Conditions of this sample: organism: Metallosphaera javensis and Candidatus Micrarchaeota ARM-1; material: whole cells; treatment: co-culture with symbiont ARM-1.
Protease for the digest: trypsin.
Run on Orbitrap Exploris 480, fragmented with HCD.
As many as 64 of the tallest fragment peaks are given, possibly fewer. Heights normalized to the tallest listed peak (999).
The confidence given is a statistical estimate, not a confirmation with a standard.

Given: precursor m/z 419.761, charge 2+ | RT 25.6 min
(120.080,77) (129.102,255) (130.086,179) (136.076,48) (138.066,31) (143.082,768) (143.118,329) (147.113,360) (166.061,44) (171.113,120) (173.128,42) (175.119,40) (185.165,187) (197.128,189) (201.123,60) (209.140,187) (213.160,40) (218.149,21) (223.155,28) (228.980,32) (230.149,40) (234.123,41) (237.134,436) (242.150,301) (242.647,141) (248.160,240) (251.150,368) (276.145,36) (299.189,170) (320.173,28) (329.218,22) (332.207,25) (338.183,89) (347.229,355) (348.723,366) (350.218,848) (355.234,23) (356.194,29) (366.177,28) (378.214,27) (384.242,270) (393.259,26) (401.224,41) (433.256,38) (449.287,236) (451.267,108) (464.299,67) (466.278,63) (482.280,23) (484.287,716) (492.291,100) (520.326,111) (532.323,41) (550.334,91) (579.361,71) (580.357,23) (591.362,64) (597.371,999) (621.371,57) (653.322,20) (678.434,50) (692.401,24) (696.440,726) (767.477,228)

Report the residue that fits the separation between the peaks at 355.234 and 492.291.
A gap of 137.057 fits histidine (H), residue mass 137.059.

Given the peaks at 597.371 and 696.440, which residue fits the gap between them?
Spacing 99.069 -> valine (V), residue mass 99.068.

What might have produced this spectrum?
AAVLHVTK [99%]

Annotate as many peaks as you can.
y1-H2O (129.102); y1-NH3 (130.086); b2 (143.082); int. AV-CO (143.118); y1 (147.113); int. AV (171.113); int. VT-CO (173.128); int. VL-CO (185.165); int. VT (201.123); int. HV-CO (209.140); int. VL (213.160); int. LH-CO (223.155); y2-H2O (230.149); int. HV (237.134); b3 (242.150); y4 2+ (242.647); y2 (248.160); int. LH (251.150); y5 2+ (299.189); int. HVT-H2O (320.173); y3-H2O (329.218); int. HVT (338.183); y3 (347.229); y6 2+ (348.723); int. VLH (350.218); b4 (355.234); y7 2+ (384.242); int. VLHV (449.287); int. LHVT (451.267); a5 (464.299); y4-H2O (466.278); y4 (484.287); b5 (492.291); y5-H2O (579.361); b6 (591.362); y5 (597.371); y6-H2O (678.434); y6 (696.440); y7 (767.477)

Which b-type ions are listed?
b2, b3, b4, b5 and b6.

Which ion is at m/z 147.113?
The ion at m/z 147.113 is y1, corresponding to the last residue (K), charge 1+.